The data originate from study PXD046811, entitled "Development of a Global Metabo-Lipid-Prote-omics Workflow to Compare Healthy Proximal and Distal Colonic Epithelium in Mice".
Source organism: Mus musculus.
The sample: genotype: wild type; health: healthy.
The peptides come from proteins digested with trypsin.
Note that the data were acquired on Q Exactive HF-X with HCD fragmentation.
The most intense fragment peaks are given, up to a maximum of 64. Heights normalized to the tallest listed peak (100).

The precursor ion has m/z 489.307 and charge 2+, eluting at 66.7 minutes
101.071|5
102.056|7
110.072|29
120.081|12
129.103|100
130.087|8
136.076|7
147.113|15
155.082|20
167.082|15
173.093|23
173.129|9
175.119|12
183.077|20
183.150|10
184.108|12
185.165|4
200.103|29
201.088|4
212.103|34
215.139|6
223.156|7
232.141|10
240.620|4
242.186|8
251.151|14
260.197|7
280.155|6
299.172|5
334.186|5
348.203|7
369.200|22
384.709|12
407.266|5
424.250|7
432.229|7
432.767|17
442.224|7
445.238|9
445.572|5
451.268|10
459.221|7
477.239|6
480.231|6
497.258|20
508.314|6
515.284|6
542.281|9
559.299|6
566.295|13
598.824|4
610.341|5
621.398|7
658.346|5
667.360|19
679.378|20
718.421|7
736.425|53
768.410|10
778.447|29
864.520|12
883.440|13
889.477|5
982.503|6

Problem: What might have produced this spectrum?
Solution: {"LKDLTFLK": "very strong"}

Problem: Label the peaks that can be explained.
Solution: F immonium = 120.081, y1-H2O+ = 129.103, y1-NH3+ = 130.087, y1+ = 147.113, b2+ = 242.186, y2+ = 260.197, y3+ = 407.266, y7-NH3++ = 424.250, y7++ = 432.767, y4+ = 508.314, y5+ = 621.398, b6+ = 718.421, y6+ = 736.425, y7+ = 864.520
Probably mixed in: EAPNPIHLTVDTGLQHGR (4+), giving y1+ = 175.119, b2+ = 201.088, y2+ = 232.141, y3+ = 369.200, y4+ = 497.258, y5+ = 610.341, y7+ = 768.410, y8+ = 883.440, y9+ = 982.503